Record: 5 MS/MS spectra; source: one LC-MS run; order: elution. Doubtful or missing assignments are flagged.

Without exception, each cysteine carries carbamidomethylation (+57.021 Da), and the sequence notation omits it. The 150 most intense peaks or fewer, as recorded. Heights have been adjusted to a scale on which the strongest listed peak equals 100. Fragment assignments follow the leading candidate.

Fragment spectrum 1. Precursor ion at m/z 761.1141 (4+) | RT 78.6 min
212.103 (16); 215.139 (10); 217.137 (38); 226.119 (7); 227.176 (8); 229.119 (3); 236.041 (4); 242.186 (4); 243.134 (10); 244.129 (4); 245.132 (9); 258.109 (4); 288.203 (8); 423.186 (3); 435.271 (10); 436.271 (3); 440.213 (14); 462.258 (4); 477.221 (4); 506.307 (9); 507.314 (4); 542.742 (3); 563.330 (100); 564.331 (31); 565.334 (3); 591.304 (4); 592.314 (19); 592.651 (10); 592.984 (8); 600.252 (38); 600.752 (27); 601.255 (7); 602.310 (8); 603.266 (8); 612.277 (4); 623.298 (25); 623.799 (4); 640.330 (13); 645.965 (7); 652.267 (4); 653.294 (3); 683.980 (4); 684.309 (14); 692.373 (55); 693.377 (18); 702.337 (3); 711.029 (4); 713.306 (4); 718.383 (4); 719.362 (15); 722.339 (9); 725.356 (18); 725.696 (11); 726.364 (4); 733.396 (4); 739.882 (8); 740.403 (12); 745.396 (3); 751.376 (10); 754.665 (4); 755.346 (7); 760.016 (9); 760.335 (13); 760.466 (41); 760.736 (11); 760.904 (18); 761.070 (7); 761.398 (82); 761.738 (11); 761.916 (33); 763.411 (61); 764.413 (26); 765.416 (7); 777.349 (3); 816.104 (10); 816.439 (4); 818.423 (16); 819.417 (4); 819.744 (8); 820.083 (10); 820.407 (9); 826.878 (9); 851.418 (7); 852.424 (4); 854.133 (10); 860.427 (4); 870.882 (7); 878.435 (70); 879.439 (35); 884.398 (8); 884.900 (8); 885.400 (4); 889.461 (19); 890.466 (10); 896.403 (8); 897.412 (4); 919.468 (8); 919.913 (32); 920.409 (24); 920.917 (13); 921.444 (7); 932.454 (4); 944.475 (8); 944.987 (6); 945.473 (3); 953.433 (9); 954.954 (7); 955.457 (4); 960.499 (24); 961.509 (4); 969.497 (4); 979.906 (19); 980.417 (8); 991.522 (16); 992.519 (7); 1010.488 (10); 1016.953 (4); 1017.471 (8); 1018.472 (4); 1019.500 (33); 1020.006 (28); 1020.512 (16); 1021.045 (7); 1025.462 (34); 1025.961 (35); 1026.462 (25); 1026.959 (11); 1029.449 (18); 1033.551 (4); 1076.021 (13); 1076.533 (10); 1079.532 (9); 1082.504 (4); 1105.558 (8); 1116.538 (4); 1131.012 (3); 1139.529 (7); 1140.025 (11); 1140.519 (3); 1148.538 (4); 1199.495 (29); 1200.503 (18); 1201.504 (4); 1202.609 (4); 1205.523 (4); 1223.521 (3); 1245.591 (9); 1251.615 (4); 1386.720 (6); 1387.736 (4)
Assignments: 212.103 internal PN; 215.139 a2; 229.119 internal LD; 243.134 b2; 258.109 internal AEG; 288.203 y2; 435.271 y3; 436.271 y3 iso1; 440.213 internal PNLD; 477.221 b8++; 506.307 y4; 507.314 y4 iso1; 542.742 b9++; 563.330 y5; 564.331 y5 iso1; 565.334 y5 iso2; 600.252 b10++; 600.752 b10++ iso1; 601.255 b10++ iso2; 640.330 internal PEKVDA; 645.965 b17+++; 683.980 b18+++; 684.309 b18+++ iso1; 692.373 y6; 693.377 y6 iso1; 713.306 b12++; 745.396 y7-H2O; 751.376 b6; 763.411 y7; 764.413 y7 iso1; 765.416 y7 iso2; 777.349 b13++; 820.407 b7-H2O; 826.878 b14++; 860.427 y8-H2O; 878.435 y8; 879.439 y8 iso1; 884.398 b15++; 884.900 b15++ iso1; 885.400 b15++ iso2; 919.913 b16++; 920.409 b16++ iso1; 920.917 b16++ iso2; 953.433 b8; 991.522 y9; 992.519 y9 iso1; 1016.953 b18-NH3++; 1025.462 b18++; 1025.961 b18++ iso1; 1026.462 b18++ iso2; 1026.959 b18++ iso3; 1105.558 y10; 1131.012 b20-NH3++; 1139.529 b20++; 1140.025 b20++ iso1; 1140.519 b20++ iso2; 1199.495 b10; 1200.503 b10 iso1; 1201.504 b10 iso2; 1202.609 y11
Ranking:
1) LEENHKSDMDPEKVDAPNLDAEGAFIR selected as M+1 (confidence 99%)
PTMs: none; Calculated mass: 3039.4244 Da; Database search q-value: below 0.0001

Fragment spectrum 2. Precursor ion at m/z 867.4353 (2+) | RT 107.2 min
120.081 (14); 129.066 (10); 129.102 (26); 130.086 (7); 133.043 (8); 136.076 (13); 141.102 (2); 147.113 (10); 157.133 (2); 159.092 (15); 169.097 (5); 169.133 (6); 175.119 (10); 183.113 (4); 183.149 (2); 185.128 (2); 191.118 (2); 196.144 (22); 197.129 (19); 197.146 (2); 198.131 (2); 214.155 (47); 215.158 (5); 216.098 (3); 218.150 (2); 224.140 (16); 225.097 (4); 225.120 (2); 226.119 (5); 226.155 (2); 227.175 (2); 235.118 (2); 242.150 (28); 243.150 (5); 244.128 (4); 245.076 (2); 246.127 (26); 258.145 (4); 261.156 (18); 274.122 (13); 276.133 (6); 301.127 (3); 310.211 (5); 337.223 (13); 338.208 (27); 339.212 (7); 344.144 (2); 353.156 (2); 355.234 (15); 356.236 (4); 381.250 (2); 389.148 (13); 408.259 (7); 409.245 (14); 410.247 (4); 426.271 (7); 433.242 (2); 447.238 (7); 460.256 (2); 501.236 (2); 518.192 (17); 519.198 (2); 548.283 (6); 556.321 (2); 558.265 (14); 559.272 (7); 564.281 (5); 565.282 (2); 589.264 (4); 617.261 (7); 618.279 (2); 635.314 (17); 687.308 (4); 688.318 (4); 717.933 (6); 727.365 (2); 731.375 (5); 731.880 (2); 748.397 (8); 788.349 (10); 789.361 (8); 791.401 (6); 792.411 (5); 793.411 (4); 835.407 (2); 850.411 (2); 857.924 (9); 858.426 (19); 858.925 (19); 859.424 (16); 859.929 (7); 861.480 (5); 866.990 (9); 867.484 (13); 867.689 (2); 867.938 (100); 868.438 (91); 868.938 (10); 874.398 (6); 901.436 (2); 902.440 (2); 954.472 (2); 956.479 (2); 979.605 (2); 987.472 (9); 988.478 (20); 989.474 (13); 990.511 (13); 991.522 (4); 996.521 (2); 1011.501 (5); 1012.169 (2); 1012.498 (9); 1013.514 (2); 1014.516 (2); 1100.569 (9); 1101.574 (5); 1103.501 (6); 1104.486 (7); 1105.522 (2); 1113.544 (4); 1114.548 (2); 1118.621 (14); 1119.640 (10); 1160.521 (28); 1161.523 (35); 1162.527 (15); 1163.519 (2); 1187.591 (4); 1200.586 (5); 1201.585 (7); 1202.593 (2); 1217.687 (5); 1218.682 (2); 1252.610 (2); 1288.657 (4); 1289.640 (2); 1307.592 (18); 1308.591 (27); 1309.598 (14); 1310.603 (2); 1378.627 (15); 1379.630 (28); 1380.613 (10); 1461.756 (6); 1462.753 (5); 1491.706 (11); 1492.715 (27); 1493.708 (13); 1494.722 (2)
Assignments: 120.081 imm. F; 136.076 imm. Y; 175.119 y1; 214.155 a2; 215.158 a2 iso1; 224.140 b2-H2O; 225.120 b2-NH3; 242.150 b2; 276.133 internal AFG; 337.223 b3-H2O; 338.208 b3-NH3; 339.212 b3-NH3 iso1; 355.234 b3; 356.236 b3 iso1; 408.259 b4-H2O; 409.245 b4-NH3; 410.247 b4-NH3 iso1; 426.271 b4; 558.265 y4; 559.272 y4 iso1; 687.308 y5; 788.349 y6; 857.924 p-H2O++; 858.426 p-NH3++; 858.925 p-NH3++ iso1; 859.424 p-NH3++ iso2; 859.929 p-NH3++ iso3; 901.436 y7; 902.440 y7 iso1; 988.478 y8; 989.474 y8 iso1; 1103.501 y9; 1160.521 y10; 1161.523 y10 iso1; 1162.527 y10 iso2; 1307.592 y11; 1308.591 y11 iso1; 1309.598 y11 iso2; 1310.603 y11 iso3; 1378.627 y12; 1379.630 y12 iso1; 1491.706 y13; 1492.715 y13 iso1; 1493.708 y13 iso2; 1494.722 y13 iso3
Ranking:
1) QILAFGDSLTEGYYR selected as M+1 (confidence 99%)
PTMs: none; Calculated mass: 1731.8468 Da; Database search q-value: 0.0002

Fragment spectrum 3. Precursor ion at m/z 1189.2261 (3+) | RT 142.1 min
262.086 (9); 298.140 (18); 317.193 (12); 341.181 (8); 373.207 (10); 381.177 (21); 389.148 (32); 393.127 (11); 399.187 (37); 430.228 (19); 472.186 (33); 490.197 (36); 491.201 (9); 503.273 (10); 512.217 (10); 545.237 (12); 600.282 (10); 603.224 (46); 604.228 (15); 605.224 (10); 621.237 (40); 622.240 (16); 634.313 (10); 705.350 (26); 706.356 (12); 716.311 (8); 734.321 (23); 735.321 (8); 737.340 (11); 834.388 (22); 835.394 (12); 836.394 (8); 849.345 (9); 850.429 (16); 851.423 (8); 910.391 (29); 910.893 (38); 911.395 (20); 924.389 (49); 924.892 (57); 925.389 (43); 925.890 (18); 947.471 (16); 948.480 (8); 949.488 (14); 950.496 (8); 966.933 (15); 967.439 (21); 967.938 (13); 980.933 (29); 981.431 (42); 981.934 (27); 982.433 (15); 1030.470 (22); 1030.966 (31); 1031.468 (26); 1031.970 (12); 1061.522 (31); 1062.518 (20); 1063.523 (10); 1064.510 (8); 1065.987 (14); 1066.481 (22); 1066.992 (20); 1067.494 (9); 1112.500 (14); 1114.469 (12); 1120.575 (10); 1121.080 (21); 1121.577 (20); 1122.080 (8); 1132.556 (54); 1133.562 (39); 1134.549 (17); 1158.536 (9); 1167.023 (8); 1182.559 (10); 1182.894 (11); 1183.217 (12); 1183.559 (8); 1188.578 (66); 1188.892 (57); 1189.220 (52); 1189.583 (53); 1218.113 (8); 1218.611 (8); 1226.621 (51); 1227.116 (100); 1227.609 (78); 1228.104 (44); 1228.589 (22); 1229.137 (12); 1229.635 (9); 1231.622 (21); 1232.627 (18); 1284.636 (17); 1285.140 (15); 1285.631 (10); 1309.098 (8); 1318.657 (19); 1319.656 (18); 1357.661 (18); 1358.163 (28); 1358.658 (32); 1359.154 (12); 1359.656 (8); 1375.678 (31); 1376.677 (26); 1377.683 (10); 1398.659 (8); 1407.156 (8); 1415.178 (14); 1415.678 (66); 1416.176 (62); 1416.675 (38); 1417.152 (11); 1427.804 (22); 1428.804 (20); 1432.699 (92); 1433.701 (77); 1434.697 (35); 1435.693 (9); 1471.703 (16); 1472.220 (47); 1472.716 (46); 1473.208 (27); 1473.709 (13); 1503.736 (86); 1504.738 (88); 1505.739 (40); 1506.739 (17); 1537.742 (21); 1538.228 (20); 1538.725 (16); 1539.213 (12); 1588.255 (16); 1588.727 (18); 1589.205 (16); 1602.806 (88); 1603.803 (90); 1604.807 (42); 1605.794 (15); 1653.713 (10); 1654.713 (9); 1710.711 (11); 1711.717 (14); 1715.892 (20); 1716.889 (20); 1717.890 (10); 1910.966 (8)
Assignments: 317.193 y3; 389.148 b3; 472.186 b4-H2O; 490.197 b4; 491.201 b4 iso1; 503.273 y4; 634.313 y5; 705.350 y6; 706.356 y6 iso1; 834.388 y7; 835.394 y7 iso1; 836.394 y7 iso2; 947.471 y8; 948.480 y8 iso1; 949.488 y8 iso2; 950.496 y8 iso3; 1061.522 y9; 1062.518 y9 iso1; 1063.523 y9 iso2; 1132.556 y10; 1133.562 y10 iso1; 1182.559 p-NH3+++; 1182.894 p-NH3+++ iso1; 1231.622 y11; 1232.627 y11 iso1
Ranking:
1) DLCTTIDFDPDKAM(ox)GHIVAGGTVANIEAMWAAR selected as M+3 (confidence 85%)
2) anything else (confidence 15%)
PTMs: oxidation on M14; Calculated mass: 3561.6691 Da; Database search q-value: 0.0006

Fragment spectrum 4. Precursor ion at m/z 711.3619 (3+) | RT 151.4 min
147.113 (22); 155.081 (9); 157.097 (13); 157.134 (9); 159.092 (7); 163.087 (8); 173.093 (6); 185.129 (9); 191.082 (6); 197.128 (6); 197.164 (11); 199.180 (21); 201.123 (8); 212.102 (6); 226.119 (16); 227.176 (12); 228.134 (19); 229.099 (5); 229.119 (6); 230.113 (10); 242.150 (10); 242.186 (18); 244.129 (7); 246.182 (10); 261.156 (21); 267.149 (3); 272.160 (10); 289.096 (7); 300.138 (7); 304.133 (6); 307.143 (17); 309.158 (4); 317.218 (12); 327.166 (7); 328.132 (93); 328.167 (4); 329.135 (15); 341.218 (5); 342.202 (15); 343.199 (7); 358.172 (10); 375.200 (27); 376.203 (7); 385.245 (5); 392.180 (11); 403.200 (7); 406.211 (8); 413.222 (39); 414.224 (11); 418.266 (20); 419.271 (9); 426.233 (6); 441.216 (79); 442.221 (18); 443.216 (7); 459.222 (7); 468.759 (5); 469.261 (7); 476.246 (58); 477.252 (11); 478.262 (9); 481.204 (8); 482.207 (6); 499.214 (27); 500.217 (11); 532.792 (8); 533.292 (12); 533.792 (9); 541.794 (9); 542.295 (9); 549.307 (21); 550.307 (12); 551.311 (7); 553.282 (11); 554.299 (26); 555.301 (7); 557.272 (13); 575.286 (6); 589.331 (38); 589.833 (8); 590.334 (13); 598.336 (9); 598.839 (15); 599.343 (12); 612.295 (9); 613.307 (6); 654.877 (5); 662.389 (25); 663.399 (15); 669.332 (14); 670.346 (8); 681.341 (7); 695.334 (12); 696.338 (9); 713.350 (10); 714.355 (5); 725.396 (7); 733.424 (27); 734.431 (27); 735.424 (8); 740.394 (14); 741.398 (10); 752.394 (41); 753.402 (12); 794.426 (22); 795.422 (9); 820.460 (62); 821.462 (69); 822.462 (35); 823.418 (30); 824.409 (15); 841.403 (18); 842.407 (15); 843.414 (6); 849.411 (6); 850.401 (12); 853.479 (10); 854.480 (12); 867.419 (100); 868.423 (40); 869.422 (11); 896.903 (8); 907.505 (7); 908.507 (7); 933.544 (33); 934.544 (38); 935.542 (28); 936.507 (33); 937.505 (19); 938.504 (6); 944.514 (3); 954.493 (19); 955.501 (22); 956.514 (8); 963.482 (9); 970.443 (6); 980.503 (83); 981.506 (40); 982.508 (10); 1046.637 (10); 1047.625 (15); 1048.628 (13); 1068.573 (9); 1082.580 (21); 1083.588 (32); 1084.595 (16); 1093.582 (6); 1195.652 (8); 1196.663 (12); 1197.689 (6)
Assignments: 147.113 y1; 307.143 y2; 406.211 y3; 553.282 y4; 681.341 y5; 794.426 y6; 795.422 a8; 823.418 b8; 907.505 y7; 908.507 a9; 936.507 b9; 937.505 b9 iso1; 938.504 b9 iso2
Ranking:
1) IPAPSVEEICQ(deam)ILQFVCK (confidence 70%)
2) IPAPSVEEICQILQFVCK selected as M+1 (confidence 10%)
3) anything else (confidence 20%)

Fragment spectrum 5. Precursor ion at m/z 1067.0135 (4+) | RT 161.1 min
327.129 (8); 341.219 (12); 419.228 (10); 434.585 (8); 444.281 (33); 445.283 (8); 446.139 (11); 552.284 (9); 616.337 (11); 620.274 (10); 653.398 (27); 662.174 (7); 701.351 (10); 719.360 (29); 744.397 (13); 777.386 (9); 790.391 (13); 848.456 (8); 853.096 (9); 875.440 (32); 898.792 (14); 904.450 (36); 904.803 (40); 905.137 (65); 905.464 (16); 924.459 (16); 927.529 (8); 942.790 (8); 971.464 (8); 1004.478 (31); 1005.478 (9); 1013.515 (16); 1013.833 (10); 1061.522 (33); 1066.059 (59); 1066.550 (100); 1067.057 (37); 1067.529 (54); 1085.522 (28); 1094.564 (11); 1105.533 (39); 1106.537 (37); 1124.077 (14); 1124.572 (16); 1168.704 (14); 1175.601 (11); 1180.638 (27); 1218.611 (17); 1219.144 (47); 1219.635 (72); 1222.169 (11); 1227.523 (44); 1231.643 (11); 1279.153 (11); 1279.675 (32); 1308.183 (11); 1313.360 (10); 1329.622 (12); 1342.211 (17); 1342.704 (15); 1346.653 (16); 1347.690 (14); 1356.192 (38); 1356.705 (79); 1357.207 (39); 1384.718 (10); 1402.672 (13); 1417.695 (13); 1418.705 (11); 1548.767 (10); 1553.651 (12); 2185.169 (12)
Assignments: 327.129 internal PDN; 341.219 internal NIL; 419.228 internal FALS; 620.274 b5; 701.351 b6-H2O; 719.360 b6; 777.386 y7; 790.391 b7; 904.450 b8; 904.803 y24+++; 905.137 y24+++ iso1; 905.464 y24+++ iso2; 924.459 y8; 1013.515 y27+++; 1061.522 y9; 1124.077 y19++; 1124.572 y19++ iso1; 1227.523 b10; 1279.675 y22++; 1308.183 y23++; 1347.690 y24-H2O++; 1356.705 y24++; 1357.207 y24++ iso1; 1384.718 y12-NH3; 1553.651 b13
Ranking:
1) SHTFFVANYCPDNPGPN(deam)VNTELQIFNILHFALSMAER (confidence 40%)
2) SHTFFVANYCPDNPGPNVNTELQIFNILHFALSMAER selected as M+1 (confidence 30%)
3) SHTFFVANYCPDNPGPNVN(deam)TELQIFNILHFALSMAER (confidence 5%)
4) anything else (confidence 25%)

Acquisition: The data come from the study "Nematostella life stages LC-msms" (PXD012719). Taxonomy: Nematostella vectensis. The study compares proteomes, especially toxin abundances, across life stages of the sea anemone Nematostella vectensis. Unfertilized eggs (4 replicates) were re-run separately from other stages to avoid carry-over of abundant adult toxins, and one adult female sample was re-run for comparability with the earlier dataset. The protein sample was treated with trypsin for digestion. Instrument: Q Exactive, HCD.